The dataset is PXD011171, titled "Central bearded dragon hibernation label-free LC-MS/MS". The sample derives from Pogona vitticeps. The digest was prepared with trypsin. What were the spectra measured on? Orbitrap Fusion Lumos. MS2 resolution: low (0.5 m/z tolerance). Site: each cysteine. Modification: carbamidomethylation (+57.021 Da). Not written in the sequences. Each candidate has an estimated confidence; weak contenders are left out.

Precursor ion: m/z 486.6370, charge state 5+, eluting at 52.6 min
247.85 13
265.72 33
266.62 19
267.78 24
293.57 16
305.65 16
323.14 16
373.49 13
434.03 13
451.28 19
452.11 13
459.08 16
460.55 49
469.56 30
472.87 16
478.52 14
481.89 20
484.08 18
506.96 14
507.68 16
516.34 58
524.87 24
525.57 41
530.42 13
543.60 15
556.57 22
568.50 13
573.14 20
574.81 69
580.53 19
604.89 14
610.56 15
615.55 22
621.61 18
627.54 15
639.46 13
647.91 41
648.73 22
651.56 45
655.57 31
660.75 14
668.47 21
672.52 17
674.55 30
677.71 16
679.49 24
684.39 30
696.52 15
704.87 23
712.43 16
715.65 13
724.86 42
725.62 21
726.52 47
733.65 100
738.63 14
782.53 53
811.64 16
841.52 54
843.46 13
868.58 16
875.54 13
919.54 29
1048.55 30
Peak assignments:
- 451.28: b(4)
- 460.55: y(8)^2+
- 524.87: y(9)^2+
- 568.50: b(11)^2+
- 580.53: y(5)
- 647.91: y(11)^2+
- 651.56: y(6)
- 704.87: y(12)^2+
- 733.65: y(13)^2+
- 782.53: y(7)
- 811.64: y(15)^2+
- 868.58: y(16)^2+
- 919.54: y(8)
- 1048.55: y(9)
Top candidate: YETGDKNGVGNFVEHMAFKGTK
Certainty: 0.99
Modified residues: none; Formula: C107H161N29O34S; Mass error: +0.2 ppm; Cleavages seen: 11 of 21; From protein: Cytochrome b-c1 complex subunit 1, mitochondrial (UQCRC1, A0A6J0TZD8); Location: 83-104; Taxon: Pogona vitticeps; Residues the ladder does not order: Y1-G4, D5-K6, G8-V9, F12-V13, F18-K22